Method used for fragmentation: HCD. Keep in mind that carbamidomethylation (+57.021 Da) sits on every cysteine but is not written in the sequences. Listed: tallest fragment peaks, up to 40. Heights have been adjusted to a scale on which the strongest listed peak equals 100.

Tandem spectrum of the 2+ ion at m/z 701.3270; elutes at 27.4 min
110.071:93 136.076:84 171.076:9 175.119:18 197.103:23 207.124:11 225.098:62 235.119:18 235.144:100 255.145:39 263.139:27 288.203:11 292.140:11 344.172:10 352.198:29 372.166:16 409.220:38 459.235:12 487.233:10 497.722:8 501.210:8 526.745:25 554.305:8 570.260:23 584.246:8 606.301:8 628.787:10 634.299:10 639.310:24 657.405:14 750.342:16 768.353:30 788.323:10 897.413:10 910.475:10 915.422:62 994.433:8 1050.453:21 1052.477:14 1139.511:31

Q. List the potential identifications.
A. YVSHFETEGPHV 0.99

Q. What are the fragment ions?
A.
110.071: Imm-H
136.076: Imm-Y
197.103: int. SH-CO
207.124: int. PH-CO
225.098: int. SH
235.119: int. PH
235.144: a2
255.145: y2
263.139: b2
292.140: int. GPH
352.198: y3
372.166: int. SHF
409.220: y4
459.235: a4
487.233: b4
501.210: int. SHFE
526.745: y9^2
570.260: y10^2
606.301: a5
634.299: b5
639.310: y6
750.342: y7-H2O
768.353: y7
897.413: y8-H2O
915.422: y8
1050.453: b9
1052.477: y9
1139.511: y10

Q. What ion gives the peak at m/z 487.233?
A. m/z 487.233 corresponds to b4, i.e. the first 4 residues (YVSH), charge 1+.

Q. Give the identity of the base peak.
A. For m/z 235.144, the assignment is a2: the first 2 residues (YV), charge 1+, minus CO.